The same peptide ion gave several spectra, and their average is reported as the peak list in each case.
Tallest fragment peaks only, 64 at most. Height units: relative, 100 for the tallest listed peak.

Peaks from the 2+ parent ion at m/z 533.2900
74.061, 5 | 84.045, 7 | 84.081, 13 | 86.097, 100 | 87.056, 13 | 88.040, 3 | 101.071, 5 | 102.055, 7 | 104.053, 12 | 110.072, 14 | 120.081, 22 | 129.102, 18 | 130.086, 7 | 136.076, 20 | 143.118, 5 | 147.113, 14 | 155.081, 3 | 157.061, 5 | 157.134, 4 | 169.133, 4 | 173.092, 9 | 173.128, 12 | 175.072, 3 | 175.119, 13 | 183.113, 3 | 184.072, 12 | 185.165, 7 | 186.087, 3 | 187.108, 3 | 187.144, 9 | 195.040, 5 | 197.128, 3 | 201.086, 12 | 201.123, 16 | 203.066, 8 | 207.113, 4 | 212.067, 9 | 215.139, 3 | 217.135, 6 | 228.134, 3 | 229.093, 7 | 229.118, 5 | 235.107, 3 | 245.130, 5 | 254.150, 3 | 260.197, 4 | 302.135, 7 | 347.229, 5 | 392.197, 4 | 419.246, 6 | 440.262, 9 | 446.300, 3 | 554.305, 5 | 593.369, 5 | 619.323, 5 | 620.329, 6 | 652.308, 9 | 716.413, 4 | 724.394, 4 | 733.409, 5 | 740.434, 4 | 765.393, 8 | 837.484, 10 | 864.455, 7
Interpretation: NNPFFVSLK [secure]
PTMs: none
Elemental formula: C51H76N12O13
Theoretical neutral mass: 1064.5655 Da
Stretches of unproven order: none
Matched peaks:
- imm L/I, 86.10
- imm F, 120.08
- y(1)-H2O, 129.10
- y(1), 147.11
- a(1), 87.06
- imm K-NH3, 84.08
- y(7), 837.48
- b(2)-NH3, 212.07
- y(1)-NH3, 130.09
- b(2), 229.09
- y(7)^2, 419.25
- y(3), 347.23
- y(5), 593.37
- internal PFF, 392.20
- y(6), 740.43
- y(2), 260.20
- y(4)-NH3^2, 215.14
- y(4), 446.30

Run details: This one is from Escherichia coli. The data were collected using HCD fragmentation.